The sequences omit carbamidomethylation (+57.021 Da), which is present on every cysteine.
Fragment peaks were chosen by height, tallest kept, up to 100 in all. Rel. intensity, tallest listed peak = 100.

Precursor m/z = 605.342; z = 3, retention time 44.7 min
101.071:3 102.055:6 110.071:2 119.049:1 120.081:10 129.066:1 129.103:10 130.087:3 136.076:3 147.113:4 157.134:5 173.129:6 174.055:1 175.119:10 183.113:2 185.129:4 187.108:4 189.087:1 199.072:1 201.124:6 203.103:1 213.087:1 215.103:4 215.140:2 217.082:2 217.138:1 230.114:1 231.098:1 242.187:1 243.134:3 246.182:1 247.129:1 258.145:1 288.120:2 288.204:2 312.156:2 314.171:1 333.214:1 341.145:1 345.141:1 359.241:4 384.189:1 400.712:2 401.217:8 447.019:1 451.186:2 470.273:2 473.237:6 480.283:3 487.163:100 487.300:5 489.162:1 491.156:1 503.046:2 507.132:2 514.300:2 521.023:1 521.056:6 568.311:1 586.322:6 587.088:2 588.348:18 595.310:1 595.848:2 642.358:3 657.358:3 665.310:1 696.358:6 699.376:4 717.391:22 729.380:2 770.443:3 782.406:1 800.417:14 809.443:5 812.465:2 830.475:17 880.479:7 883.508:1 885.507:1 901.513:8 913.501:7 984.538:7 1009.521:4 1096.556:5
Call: DVLKESGALALETQALR
Match probability: 99%
Mods: none; Intensity explained: 35%; Bond coverage: 11 of 16; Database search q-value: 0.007; Organism: Mus musculus; Neutral mass: 1813.004 Da
Peak assignments: {"y6+": 717.391, "y5+": 588.348, "y7+": 830.475, "b8+": 800.417, "y1+": 175.119, "y8+": 901.513, "b10+": 984.538, "b9+": 913.501, "immonium E": 102.055, "y4+": 487.300, "a2+": 187.108, "y6-H2O+": 699.376, "y3+": 359.241, "b2+": 215.103, "immonium Q": 101.071, "y7-H2O+": 812.465, "b7+": 729.380, "y2+": 288.204, "b8++": 400.712, "y4-NH3+": 470.273, "a9+": 885.507, "b8-H2O+": 782.406, "y8-H2O+": 883.508, "ALE internal": 314.171, "ESGA internal": 345.141}

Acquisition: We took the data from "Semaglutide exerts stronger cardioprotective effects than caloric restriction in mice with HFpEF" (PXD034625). The biological source of the sample is Mus musculus. Sample details: material: blood plasma. The proteins underwent trypsin digestion. The data were collected using HCD fragmentation.